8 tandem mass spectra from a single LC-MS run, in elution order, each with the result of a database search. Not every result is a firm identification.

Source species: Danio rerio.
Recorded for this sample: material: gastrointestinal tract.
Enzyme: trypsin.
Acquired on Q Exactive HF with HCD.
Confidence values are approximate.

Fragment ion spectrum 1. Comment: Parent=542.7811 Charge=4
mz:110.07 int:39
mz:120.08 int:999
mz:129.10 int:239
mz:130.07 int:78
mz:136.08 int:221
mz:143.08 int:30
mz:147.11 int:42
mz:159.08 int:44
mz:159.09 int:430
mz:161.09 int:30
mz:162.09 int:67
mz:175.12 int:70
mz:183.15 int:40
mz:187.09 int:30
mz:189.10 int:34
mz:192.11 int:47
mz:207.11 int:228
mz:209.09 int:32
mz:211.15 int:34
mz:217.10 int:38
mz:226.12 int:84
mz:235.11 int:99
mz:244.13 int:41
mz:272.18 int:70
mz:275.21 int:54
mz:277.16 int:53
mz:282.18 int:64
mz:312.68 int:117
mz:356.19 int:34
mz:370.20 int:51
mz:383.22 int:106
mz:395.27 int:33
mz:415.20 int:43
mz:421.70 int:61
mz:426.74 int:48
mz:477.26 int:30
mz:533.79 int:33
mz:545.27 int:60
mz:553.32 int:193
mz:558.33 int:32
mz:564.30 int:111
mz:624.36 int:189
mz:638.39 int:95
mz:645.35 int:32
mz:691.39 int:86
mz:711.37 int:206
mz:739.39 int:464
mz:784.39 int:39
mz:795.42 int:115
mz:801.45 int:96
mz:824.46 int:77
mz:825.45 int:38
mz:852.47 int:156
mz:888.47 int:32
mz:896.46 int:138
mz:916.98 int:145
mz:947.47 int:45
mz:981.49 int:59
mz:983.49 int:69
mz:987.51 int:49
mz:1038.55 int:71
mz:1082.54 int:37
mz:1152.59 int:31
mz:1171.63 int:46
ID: FSTGGENRPAIWIDAGIHAR (99%)
Precursor error: +1.4 ppm
Intensity explained: 57%
Neutral mass: 2167.095 Da
Fragment assignments:
110.07: imm H
120.08: imm F
159.08: int(TG)
159.09: imm W
175.12: y1
192.11: y3²⁺
207.11: a2
217.10: b2-H2O
235.11: b2
277.16: y5²⁺
282.18: int(PAI)
312.68: y6²⁺
370.20: y7²⁺
383.22: y3
415.20: int(WID)
426.74: y8²⁺
553.32: y5
624.36: y6
739.39: y7
852.47: y8
888.47: y16²⁺
916.98: y17²⁺
1038.55: y9

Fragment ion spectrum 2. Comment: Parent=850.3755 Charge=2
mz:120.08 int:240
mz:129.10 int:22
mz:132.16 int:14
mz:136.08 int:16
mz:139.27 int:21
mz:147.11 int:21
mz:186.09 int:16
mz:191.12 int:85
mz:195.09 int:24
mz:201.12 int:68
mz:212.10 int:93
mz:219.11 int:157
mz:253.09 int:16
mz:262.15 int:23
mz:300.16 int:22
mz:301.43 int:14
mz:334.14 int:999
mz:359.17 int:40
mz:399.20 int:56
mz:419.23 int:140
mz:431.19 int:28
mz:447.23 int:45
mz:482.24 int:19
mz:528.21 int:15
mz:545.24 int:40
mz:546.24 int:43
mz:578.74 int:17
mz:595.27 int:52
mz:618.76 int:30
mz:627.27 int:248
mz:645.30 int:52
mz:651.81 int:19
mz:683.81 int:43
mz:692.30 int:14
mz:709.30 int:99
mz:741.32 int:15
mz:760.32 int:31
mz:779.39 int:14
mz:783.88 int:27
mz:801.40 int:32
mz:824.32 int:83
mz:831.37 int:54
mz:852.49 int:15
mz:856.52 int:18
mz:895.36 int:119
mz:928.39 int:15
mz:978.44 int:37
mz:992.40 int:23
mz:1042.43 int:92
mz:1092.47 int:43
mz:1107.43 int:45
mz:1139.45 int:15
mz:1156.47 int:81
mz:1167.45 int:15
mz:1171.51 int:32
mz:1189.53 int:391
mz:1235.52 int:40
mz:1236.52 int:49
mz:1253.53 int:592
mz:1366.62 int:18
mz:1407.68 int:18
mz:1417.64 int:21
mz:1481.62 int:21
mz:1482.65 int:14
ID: FADLPNFADYM[Oxidation]HDK (99%)
Precursor error: +1.0 ppm
Intensity explained: 89%
Neutral mass: 1698.736 Da
Fragment assignments:
120.08: imm F
129.10: y1-H2O
136.08: imm Y
147.11: y1
191.12: a2
212.10: int(PN)
219.11: b2
253.09: int(HD)
300.16: int(ADL)
334.14: b3
359.17: int(PNF)
399.20: y3
419.23: a4
447.23: b4
482.24: y4-CH4SO
545.24: int(PNFAD)
546.24: y4
578.74: y9²⁺
595.27: y10-CH4SO²⁺
618.76: y10-NH3²⁺
627.27: y10²⁺
645.30: y5-CH4SO
651.81: y11-CH4SO²⁺
683.81: y11²⁺
709.30: y5
741.32: y12²⁺
760.32: y6-CH4SO
824.32: y6
831.37: y7-CH4SO
895.36: y7
978.44: y8-CH4SO
1042.43: y8
1092.47: y9-CH4SO
1139.45: y9-NH3
1156.47: y9
1189.53: y10-CH4SO
1235.52: y10-H2O
1236.52: y10-H2O+i
1253.53: y10
1366.62: y11
1417.64: y12-CH4SO

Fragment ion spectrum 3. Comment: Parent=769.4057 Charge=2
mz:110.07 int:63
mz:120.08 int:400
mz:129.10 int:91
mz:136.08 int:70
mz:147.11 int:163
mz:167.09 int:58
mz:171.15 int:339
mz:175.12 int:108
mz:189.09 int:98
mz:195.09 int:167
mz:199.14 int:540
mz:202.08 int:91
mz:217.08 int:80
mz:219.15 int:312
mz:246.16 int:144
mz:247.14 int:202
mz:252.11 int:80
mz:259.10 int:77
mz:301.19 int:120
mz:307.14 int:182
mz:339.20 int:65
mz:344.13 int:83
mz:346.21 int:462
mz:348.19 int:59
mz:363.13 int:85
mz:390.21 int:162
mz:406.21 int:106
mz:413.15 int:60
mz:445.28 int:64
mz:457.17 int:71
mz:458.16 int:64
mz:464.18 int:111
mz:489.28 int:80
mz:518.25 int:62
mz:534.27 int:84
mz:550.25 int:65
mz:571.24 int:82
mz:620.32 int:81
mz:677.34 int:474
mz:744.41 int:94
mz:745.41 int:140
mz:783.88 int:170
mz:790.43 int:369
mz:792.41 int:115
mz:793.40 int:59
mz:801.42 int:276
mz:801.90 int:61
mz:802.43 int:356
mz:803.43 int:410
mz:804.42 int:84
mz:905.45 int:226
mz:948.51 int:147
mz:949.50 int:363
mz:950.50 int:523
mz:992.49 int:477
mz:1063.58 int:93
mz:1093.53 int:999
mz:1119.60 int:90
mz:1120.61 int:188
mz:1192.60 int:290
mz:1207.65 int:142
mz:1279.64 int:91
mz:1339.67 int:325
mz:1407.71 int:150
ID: VVFVTSDIGMVSQR (99%)
Precursor error: -0.1 ppm
Intensity explained: 51%
Neutral mass: 1536.797 Da
Fragment assignments:
120.08: imm F
171.15: a2
175.12: y1
189.09: int(TS)
199.14: b2
219.15: int(VF-CO)
247.14: int(VF)
346.21: b3
348.19: int(FVT)
390.21: y3
445.28: b4
489.28: y4
620.32: y5
677.34: y6
790.43: y7
905.45: y8
992.49: y9
1093.53: y10
1192.60: y11
1339.67: y12
Probable co-eluting peptide: DTNSGLFGPIQVC[Carbamidomethyl]K (2+), giving y1 147.11, b2 217.08, y2 307.14, y3 406.21, y4 534.27, y6 744.41, y8 948.51

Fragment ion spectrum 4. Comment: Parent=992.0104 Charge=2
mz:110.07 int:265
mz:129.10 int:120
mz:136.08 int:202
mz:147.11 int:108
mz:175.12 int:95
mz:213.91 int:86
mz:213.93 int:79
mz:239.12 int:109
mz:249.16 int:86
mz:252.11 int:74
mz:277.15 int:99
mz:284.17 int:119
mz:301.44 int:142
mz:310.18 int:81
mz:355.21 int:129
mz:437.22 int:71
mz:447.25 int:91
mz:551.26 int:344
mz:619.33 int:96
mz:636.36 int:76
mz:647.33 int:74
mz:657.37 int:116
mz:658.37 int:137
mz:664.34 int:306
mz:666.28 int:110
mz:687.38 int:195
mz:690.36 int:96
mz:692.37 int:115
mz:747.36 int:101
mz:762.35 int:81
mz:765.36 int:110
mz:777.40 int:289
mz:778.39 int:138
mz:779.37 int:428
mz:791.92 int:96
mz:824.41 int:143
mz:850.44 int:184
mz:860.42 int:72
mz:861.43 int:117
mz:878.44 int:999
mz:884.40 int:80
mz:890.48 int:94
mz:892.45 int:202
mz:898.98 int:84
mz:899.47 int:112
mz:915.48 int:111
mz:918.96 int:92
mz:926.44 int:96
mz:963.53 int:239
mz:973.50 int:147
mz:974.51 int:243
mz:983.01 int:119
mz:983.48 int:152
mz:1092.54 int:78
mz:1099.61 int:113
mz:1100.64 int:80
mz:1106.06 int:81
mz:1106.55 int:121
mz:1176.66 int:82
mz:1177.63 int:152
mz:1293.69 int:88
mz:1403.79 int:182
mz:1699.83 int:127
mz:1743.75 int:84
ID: ADLTGMTGHGGLFLSAVAHK (90%)
Precursor error: +0.9 ppm
Intensity explained: 23%
Neutral mass: 1982.006 Da
Fragment assignments:
110.07: imm H
129.10: y1-H2O
147.11: y1
252.11: int(GHG)
284.17: y2
355.21: y3
765.36: b16²⁺
791.92: y16²⁺
850.44: b18²⁺
884.40: b9
890.48: y18-NH3²⁺
898.98: y18²⁺
918.96: b19²⁺
983.01: parent-H2O²⁺
983.48: parent-NH3²⁺
1099.61: y11
1293.69: y13
1699.83: b18

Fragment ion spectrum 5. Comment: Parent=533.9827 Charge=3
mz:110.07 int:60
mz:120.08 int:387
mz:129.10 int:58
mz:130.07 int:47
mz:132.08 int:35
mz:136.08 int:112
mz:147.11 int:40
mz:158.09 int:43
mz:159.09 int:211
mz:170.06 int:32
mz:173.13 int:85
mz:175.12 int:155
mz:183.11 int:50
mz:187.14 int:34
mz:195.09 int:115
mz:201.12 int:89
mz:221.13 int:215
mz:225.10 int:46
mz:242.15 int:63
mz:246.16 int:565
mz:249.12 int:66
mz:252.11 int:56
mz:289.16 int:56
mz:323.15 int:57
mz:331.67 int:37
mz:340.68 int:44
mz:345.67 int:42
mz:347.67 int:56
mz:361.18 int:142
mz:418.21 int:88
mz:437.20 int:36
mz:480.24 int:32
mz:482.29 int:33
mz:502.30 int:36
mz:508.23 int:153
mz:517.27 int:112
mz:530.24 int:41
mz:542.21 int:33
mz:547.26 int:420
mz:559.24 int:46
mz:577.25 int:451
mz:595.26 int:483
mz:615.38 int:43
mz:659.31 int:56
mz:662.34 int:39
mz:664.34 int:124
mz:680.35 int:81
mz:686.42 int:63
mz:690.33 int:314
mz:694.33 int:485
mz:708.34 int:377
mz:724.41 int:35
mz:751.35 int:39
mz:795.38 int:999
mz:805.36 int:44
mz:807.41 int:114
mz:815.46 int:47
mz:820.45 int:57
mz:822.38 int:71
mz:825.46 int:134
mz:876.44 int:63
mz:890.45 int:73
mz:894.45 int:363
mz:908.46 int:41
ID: IKELSTLEALQNLK (90%)
Precursor error: +1.2 ppm
Intensity explained: 3%
Neutral mass: 1598.926 Da
Fragment assignments:
129.10: y1-H2O
147.11: y1
502.30: y4
615.38: y5
686.42: y6
815.46: y7

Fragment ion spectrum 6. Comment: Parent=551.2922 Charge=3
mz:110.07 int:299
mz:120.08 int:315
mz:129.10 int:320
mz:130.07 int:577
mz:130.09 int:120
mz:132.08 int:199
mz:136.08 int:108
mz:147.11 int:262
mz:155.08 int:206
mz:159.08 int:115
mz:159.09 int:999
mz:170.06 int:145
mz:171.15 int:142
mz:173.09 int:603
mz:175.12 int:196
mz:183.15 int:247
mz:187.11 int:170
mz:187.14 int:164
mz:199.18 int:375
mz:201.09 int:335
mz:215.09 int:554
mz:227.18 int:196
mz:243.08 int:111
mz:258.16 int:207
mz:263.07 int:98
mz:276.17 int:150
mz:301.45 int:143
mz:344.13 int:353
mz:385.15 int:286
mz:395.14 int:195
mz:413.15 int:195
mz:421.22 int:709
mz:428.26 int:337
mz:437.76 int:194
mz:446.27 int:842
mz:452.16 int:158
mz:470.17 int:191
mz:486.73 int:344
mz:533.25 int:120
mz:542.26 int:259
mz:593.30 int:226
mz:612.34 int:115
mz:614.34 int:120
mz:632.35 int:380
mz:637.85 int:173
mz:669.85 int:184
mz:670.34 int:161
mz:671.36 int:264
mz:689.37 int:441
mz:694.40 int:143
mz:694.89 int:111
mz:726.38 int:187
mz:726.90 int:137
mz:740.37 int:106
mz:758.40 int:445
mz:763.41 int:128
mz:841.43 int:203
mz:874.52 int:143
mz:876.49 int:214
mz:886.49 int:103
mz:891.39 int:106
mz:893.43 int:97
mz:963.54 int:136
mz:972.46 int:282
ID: AEIDM[Oxidation]LDIKAEFLK (90%)
Precursor error: +0.6 ppm
Intensity explained: 18%
Neutral mass: 1650.855 Da
Fragment assignments:
120.08: imm F
129.10: y1-H2O
130.09: y1-NH3
147.11: y1
173.09: a2
201.09: b2
612.34: y10²⁺
637.85: y11-CH4SO²⁺
669.85: y11²⁺
694.40: y12-CH4SO²⁺
726.38: y12²⁺
963.54: y8

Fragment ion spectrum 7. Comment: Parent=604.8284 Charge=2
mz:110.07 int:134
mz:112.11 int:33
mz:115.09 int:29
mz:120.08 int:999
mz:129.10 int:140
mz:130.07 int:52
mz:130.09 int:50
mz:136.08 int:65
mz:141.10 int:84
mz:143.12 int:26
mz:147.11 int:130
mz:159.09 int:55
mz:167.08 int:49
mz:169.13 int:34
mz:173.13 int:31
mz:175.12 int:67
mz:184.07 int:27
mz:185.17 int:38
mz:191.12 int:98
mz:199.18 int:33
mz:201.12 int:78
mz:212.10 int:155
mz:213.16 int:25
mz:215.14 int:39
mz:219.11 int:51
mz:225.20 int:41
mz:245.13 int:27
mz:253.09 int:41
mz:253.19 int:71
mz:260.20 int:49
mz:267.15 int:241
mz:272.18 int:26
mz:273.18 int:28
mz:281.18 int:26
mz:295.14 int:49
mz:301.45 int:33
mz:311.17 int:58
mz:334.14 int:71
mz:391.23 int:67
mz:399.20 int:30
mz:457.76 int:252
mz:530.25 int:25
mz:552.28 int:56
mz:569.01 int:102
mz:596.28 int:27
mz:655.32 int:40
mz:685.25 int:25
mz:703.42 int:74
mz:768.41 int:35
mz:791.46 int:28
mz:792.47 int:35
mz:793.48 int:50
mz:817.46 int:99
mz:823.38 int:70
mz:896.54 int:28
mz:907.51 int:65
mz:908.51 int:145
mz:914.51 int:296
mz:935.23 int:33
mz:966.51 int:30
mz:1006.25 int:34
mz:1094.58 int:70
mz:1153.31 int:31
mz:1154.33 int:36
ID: FFPNVC[Carbamidomethyl]ALLK (80%)
Neutral mass: 1207.642 Da
Fragment assignments:
120.08: imm F
129.10: y1-H2O
130.09: y1-NH3
147.11: y1
212.10: int(PN)
245.13: int(FP)
260.20: y2
267.15: a2
295.14: b2
311.17: int(PNV)
457.76: y8²⁺
655.32: int(PNVC[Carbamidomethyl]AL)
703.42: y6
817.46: y7
914.51: y8

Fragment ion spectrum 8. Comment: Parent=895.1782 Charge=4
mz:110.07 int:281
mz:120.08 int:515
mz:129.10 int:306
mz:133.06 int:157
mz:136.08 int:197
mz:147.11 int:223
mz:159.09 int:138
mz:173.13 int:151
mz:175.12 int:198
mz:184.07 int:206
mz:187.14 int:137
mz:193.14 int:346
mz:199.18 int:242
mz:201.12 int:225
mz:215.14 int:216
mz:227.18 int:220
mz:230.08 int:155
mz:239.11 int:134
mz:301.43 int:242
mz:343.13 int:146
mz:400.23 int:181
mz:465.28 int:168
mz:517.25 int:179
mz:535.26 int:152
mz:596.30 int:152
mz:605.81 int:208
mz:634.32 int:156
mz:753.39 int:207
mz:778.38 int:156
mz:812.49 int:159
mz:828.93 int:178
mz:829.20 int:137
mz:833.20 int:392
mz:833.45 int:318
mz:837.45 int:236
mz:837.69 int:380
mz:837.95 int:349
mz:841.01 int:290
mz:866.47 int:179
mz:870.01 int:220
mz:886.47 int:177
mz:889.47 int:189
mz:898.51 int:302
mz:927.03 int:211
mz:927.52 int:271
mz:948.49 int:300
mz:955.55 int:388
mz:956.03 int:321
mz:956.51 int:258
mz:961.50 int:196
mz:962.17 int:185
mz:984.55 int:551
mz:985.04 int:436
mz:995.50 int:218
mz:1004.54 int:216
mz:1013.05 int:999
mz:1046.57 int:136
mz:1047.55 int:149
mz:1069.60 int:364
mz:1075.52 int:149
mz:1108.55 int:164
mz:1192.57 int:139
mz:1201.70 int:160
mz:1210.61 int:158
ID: no confident match
Neutral mass: 3576.684 Da